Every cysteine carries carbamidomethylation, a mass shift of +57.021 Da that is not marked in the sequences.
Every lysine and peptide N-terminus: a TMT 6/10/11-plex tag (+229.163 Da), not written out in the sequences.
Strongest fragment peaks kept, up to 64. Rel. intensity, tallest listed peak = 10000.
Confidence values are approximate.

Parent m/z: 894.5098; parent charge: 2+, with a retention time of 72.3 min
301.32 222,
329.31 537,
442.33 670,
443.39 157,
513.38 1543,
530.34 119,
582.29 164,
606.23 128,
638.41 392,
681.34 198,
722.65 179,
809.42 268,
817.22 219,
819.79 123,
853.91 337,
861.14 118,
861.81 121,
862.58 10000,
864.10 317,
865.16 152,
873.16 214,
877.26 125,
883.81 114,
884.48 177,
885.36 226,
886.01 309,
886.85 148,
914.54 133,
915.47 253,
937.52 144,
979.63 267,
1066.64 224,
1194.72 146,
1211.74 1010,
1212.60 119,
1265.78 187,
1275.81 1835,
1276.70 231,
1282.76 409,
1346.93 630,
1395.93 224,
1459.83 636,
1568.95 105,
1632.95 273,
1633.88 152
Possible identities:
* VLAPAQQEQAM[Oxidation]K	near certain, 99%
Intensity explained: 34% | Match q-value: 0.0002 | Protein match: Uncharacterized protein (PAPYR_10654, A0ABQ8U5H4) | Position in protein: 135-146 | Order not fixed by the main ion series: P4-Q6, Q7-E8, M11-K12
Peak annotations: y9 1275.81; b3 513.38; b2 442.33; y11 1459.83; y10 1346.93; b1 329.31; y9(2+) 638.41; b6 809.42; y6 979.63; y9 13C 1276.70; b8 1066.64; b11-17 1395.93; a1 301.32; b10 1265.78; b2 13C 443.39; b9 1194.72

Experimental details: The sample derives from Paratrimastix pyriformis. Recorded for this sample: material: cells; tmt channels: differential centrifugation subcellular fractions (LOPIT). Digested with trypsin. Recorded with CID fragmentation (instrument: Orbitrap Fusion). Fragment tolerance: 0.5 m/z.